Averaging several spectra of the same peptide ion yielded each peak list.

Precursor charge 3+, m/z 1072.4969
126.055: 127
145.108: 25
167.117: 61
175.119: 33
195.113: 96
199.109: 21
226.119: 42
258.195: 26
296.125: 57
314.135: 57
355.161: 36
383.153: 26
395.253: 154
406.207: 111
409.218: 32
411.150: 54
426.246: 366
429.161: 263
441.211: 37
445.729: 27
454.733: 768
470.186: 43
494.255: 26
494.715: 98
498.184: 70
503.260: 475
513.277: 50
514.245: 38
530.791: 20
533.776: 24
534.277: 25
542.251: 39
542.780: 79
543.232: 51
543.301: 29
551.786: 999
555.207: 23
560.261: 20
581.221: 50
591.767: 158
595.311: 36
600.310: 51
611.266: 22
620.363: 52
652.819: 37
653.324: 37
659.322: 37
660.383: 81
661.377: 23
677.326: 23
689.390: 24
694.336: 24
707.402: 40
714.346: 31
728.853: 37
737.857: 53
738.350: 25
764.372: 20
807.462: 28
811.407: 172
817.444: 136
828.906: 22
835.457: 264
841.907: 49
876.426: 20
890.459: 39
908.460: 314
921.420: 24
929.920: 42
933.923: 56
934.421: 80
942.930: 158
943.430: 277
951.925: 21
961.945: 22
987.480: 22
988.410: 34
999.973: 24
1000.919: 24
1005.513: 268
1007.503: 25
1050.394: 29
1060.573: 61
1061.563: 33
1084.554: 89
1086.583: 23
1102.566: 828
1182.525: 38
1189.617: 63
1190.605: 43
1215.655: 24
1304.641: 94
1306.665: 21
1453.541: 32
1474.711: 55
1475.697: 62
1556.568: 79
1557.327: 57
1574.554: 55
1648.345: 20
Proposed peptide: [iTRAQ4plex]-IHPQSQPQEDTS[Phospho]PESDIPPPPNSSPPGR, 50%; alternatively [iTRAQ4plex]-IHPQSQPQEDT[Phospho]SPESDIPPPPNSSPPGR, 40%; alternatively [iTRAQ4plex]-IHPQSQPQEDTSPES[Phospho]DIPPPPNSSPPGR, 5%
Protein's organism: Mus musculus
Fragment matches, taking the likeliest candidate: 145.11 = cleaved tag, 167.12 = internal PP-CO, 175.12 = y1, 195.11 = internal PP, 226.12 = internal PQ, 258.20 = b1, 296.13 = internal PES-H2O, 314.14 = internal PES, 355.16 = internal PQE, 395.25 = b2, 406.21 = y8++, 409.22 = y4-NH3, 426.25 = y4, 429.16 = internal PESD, 441.21 = internal PQSQ, 445.73 = y9-H2O++, 454.73 = y9++, 470.19 = internal PQED, 494.26 = y10-H2O++, 503.26 = y10++, 513.28 = y5, 530.79 = b8++, 542.25 = internal PESDI, 542.78 = y11-H2O++, 551.79 = y11++, 595.31 = b9++, 600.31 = y6, 620.36 = b4, 652.82 = b10++, 653.32 = b10++ isotope, 689.39 = b5-H2O, 694.34 = b11-H2O++, 707.40 = b5, 714.35 = y7, 737.86 = b12-H3PO4++, 738.35 = b12-H3PO4++ isotope, 807.46 = a6, 811.41 = y8, 817.44 = b6-H2O, 835.46 = b6, 890.46 = y9-H2O, 908.46 = y9, 951.93 = b16-H3PO4++, 1000.92 = b16++, 1005.51 = y10, 1060.57 = b8, 1061.56 = b8 isotope, 1084.55 = y11-H2O, 1102.57 = y11, 1182.53 = y22-NH3++, 1189.62 = b9, 1190.61 = b9 isotope, 1215.66 = y12, 1304.64 = b10, 1474.71 = b12-H3PO4, 1475.70 = b12-H3PO4 isotope

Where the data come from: Material from Mus musculus was analysed. Fragmentation mode: HCD.